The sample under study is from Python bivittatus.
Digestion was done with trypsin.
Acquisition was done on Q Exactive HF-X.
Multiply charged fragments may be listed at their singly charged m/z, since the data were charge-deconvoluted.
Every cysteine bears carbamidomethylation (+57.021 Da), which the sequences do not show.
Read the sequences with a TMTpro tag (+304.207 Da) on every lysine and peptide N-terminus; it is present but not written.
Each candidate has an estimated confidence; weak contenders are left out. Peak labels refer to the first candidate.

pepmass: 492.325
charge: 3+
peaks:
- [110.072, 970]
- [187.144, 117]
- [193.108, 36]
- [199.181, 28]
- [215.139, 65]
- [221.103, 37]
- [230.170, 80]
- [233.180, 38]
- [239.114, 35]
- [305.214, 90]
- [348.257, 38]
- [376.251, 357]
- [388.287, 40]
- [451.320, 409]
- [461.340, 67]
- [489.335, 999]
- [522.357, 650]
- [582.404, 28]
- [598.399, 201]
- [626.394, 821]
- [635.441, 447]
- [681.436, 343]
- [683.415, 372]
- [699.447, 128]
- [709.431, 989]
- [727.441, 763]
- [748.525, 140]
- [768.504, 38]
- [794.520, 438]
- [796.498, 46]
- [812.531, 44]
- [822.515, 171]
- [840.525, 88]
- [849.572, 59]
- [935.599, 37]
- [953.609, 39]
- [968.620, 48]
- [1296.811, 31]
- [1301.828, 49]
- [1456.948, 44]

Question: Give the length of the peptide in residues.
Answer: Residues: 8.

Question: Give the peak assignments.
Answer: 451.320 = y1 +K, 522.357 = y2 +A, 635.441 = y3 +L, 748.525 = y4 +L, 849.572 = y5 +T, 376.251 = b1 +A, 489.335 = b2 +L, 626.394 = b3 +H, 727.441 = b4 +T, 840.525 = b5 +L, 953.609 = b6 +L, 968.620 = y6-H2O, 709.431 = b4-H2O, 822.515 = b5-H2O, 935.599 = b6-H2O, 348.257 = a1, 461.340 = a2, 598.399 = a3, 699.447 = a4, 812.531 = a5, 187.144 = int TL-CO, 215.139 = int TL, 221.103 = int HT-H2O, 239.114 = int HT, 110.072 = imm H, 305.214 = tag ion

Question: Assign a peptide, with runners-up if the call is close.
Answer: ALHTLLAK, 99%